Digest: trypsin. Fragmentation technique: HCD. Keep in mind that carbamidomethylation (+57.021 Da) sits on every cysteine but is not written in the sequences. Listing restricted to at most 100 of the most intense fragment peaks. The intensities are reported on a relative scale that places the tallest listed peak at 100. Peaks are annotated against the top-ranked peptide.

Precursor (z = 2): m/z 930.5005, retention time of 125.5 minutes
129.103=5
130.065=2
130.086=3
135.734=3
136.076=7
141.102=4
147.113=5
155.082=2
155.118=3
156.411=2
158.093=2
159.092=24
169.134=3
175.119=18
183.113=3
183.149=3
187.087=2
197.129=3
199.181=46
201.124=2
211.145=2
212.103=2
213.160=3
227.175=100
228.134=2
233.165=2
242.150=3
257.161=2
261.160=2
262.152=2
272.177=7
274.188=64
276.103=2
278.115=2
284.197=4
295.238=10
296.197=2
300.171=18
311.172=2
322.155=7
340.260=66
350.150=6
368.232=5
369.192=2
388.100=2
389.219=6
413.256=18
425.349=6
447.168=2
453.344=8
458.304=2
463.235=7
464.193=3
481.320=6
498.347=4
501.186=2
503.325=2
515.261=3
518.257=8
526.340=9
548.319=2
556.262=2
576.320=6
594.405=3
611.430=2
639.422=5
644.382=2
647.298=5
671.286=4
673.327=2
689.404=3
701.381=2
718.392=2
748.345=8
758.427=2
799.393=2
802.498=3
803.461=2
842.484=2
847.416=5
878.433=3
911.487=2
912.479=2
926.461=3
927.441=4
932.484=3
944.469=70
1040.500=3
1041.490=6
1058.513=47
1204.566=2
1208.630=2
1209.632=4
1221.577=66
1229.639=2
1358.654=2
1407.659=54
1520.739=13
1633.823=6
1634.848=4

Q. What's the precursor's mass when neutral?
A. 1858.986 Da, calculated as (m/z − 1.00728) × 2.

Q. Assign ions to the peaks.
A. b2 227.175, y8 944.469, y10 1221.577, b3 340.260, y2 274.188, y11 1407.659, y9 1058.513, a2 199.181, imm(W) 159.092, y1 175.119, int. LLW 413.256, int. LW 300.171, y12 1520.739, int. ILLW 526.340, y4 518.257, y6 748.345, b4 453.344, imm(Y) 136.076, int. WY-CO 322.155, int. LWY 463.235, int. LW-CO 272.177, y3 389.219, y13 1633.823, a4 425.349, int. LLWY 576.320, int. WY 350.150, y9-NH3 1041.490, y7 847.416, y5 647.298, b5 639.422, int. PVTEED 671.286, y8-NH3 927.441, y9-H2O 1040.500, int. PV 197.129, int. WYN 464.193, y8-H2O 926.461, int. PV-CO 169.134, int. VT-H2O 183.113, int. NPV 311.172, int. VT 201.124, y2-NH3 257.161, int. YN 278.115, a5 611.430, int. PVTEE 556.262, y1-NH3 158.093, int. NP 212.103

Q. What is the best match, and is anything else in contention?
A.
* LILLWYNPVTEEDVR - almost certain, 99%

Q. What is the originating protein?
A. Non-SMC condensin I complex, subunit G (Ncapg, E9PWG6), residues 731 to 745.